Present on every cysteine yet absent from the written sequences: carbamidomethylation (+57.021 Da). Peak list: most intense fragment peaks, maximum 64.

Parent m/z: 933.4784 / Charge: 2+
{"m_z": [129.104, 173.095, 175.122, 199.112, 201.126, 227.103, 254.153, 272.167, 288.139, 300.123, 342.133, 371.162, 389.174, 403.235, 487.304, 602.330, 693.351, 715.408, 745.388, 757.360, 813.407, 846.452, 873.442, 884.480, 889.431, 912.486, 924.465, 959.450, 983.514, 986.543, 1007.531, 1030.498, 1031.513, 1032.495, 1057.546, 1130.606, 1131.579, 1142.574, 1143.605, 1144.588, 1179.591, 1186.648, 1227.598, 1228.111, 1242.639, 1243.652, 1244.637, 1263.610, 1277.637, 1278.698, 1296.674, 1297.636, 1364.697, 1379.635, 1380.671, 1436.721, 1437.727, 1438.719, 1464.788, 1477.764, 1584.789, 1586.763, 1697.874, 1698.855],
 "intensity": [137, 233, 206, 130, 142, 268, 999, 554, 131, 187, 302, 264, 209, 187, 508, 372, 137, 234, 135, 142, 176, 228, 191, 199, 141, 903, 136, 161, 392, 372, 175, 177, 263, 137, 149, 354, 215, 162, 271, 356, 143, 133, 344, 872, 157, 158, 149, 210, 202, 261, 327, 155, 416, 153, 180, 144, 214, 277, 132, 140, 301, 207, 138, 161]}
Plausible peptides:
* DTTALSFFHMLN[Deamidated]GAALR, near certain
Modified residues: deamidation on N12
Chemical formula: C83H128N22O25S
Calculated mass: 1864.9142 Da
Explained intensity: 25%
Backbone bonds with an ion: 10 of 16
Protein match: Leucine-rich PPR motif-containing protein, mitochondrial (LRPPRC, P42704)
Position in protein: 783-799
Interpreted peaks:
175.12  y1
300.12  b3-H2O
371.16  b4-H2O
389.17  b4
487.30  y5
602.33  y6
715.41  y7
846.45  y8
924.47  precursor-H2O^2+
983.51  y9
1130.61  y10
1277.64  y11
1364.70  y12
1379.64  b12
1477.76  y13

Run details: The sample under study is from Homo sapiens. Recorded for this sample: strain: HK-2; material: cells. Protein cleavage by trypsin. The fragmentation method was HCD, and the measurements were made on Q Exactive.